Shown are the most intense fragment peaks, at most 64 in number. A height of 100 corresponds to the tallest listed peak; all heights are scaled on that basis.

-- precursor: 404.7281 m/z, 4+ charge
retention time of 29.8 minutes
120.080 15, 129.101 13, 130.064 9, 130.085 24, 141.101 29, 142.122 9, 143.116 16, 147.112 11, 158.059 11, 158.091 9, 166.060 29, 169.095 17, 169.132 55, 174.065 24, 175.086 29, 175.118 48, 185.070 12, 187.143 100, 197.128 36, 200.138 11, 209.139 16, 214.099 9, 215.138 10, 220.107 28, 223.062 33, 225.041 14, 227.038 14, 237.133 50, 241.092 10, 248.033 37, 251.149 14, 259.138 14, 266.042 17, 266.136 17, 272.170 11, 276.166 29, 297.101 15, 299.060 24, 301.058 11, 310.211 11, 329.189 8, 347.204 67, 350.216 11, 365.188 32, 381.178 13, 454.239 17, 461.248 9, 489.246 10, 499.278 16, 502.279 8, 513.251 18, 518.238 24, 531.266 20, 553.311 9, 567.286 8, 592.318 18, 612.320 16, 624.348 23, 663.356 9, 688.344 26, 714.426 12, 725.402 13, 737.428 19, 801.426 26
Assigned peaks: y1 +K = 147.112; y3 +M[Oxidation]S = 381.178; y4 +H = 518.238; y6 +AV = 688.344; y7 +I = 801.426; y9^2 +PV = 499.278; b2 +TL = 215.138; y1-H2O = 129.101; y1-NH3 = 130.085; y4-CH4SO = 454.239; y5-CH4SO = 553.311; y6-CH4SO = 624.348; y7-CH4SO = 737.428; b2-H2O = 197.128; a2 = 187.143; internal-PVI = 310.211; internal-LVH = 350.216
Leading candidate: TLVHPAPVIAVHM[Oxidation]SK (confidence 0.99)
Elemental formula: C73H122N20O19S | Calculated mass: 1614.8916 Da | Precursor mass error: -5.1 ppm | Bonds covered: 7 of 14 | Source protein: sulfate adenylyltransferase (cysNC, A0A0K2G723) | Position in protein: 552-566 | Species: Nitrospira moscoviensis | Precursor neutral mass: 1614.883 Da | Residues the ladder does not order: T1-L2, V3-A6, P7-V8, A10-V11, M13-S14

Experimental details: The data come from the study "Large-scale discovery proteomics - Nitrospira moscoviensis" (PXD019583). Organism of origin: Nitrospira moscoviensis. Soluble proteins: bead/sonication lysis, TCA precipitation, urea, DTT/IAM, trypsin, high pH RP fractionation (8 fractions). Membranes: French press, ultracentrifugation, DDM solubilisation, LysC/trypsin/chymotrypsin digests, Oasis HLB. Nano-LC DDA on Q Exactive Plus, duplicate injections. The sample: run type: fraction series; strain: M-1; genome: NZ_CP011801.1; material: cells; medium: NOB mineral salts medium with nitrite; setting: membrane bioreactor, steady state; extract: soluble protein fraction, high pH reversed-phase fractionated; fraction: high pH fraction 6. Protein cleavage by trypsin.